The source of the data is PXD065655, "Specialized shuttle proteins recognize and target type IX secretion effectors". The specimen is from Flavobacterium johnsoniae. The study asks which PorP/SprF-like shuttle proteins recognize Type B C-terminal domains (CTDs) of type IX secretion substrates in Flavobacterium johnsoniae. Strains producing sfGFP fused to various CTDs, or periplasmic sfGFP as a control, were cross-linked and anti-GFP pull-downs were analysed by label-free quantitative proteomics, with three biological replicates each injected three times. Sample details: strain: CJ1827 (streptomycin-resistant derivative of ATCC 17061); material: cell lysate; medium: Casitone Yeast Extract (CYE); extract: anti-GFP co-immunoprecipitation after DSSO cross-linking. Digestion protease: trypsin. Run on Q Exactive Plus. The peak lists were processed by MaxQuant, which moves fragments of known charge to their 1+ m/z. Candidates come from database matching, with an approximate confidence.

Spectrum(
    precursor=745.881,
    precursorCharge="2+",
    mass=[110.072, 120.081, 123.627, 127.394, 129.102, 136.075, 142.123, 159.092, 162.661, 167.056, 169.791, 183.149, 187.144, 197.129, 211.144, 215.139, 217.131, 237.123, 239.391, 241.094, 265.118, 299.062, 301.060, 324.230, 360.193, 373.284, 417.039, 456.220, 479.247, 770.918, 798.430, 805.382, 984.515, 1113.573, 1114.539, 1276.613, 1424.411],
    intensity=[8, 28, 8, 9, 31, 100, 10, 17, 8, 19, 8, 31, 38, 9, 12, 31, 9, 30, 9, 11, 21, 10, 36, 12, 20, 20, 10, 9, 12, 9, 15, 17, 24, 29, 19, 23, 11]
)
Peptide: ITYEWFDYILK
Assignment confidence: 0.99
Mods: none
Chemical formula: C75H103N13O19
Calculated monoisotopic mass: 1489.7493 Da
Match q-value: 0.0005
Protein: Xaa-Pro dipeptidyl-peptidase C-terminal domain-containing protein (SAMN05444388_10272, A0A1M5IG32)
Protein positions: 335-345
Fragment matches: imm. Y at 136.08; a2 at 187.14; y1-H2O at 129.10; b2 at 215.14; TY-CO internal at 237.12; y8 at 1113.57; imm. F at 120.08; y7 at 984.52; y9 at 1276.61; TY internal at 265.12; y3 at 373.28; b3-H2O at 360.19; imm. W at 159.09; y6 at 798.43; b2-H2O at 197.13